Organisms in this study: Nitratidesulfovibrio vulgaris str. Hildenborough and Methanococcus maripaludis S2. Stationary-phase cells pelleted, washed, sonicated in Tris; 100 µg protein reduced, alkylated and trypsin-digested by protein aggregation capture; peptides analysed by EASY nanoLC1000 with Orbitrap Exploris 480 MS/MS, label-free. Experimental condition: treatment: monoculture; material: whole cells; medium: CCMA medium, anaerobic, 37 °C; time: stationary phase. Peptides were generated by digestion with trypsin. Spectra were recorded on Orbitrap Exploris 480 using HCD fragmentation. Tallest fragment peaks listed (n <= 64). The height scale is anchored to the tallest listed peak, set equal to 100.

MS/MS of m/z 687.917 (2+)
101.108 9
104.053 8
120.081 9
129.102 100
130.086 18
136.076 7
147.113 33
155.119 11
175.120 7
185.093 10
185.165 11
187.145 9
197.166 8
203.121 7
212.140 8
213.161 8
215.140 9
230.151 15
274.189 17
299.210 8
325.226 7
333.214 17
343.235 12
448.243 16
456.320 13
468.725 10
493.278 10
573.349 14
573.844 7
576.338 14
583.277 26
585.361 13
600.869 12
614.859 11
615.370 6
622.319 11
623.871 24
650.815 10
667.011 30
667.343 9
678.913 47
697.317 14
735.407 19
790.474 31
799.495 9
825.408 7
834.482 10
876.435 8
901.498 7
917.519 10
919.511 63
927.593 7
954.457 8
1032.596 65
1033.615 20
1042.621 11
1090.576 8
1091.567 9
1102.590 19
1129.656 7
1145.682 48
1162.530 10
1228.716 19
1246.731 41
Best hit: KTILETLKDSVK, secure, 99%
PTMs: none
Elemental formula: C61H111N15O20
Monoisotopic mass: 1373.8130 Da
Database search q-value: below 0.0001
Protein: A-type ATP synthase subunit I (atpI, Q6LYF2)
Taxon: Methanococcus maripaludis
Order not fixed by the main ion series: T6-L7
Ion assignments:
101.108 9 a1
104.053 8 unknown
120.081 9 unknown
129.102 100 y1-18
130.086 18 y1-17
136.076 7 unknown
147.113 33 y1
155.119 11 unknown
175.120 7 unknown
185.093 10 unknown
185.165 11 unknown
187.145 9 internal TI-28
197.166 8 unknown
203.121 7 unknown
212.140 8 b2-18
213.161 8 unknown
215.140 9 internal TI
230.151 15 b2
274.189 17 unknown
299.210 8 unknown
325.226 7 b3-18
333.214 17 y3
343.235 12 b3
448.243 16 y4
456.320 13 b4
468.725 10 unknown
493.278 10 unknown
573.349 14 y10^2
573.844 7 unknown
576.338 14 y5
583.277 26 unknown
585.361 13 b5
600.869 12 unknown
614.859 11 b11^2
615.370 6 unknown
622.319 11 unknown
623.871 24 y11^2
650.815 10 unknown
667.011 30 unknown
667.343 9 unknown
678.913 47 prec-18^2
697.317 14 unknown
735.407 19 unknown
790.474 31 y7
799.495 9 b7
825.408 7 unknown
834.482 10 unknown
876.435 8 unknown
901.498 7 y8-18
917.519 10 unknown
919.511 63 y8
927.593 7 b8
954.457 8 unknown
1032.596 65 y9
1033.615 20 unknown
1042.621 11 b9
1090.576 8 unknown
1091.567 9 unknown
1102.590 19 unknown
1129.656 7 b10
1145.682 48 y10
1162.530 10 unknown
1228.716 19 b11
1246.731 41 y11
Likely interfering peptide: MFRFDKEQM[Oxidation]VIEFAGAK/3 at m/z 688.34, with y5 493.278, y6 622.319, b5 697.317, y7 735.407, b6 825.408, b7 954.457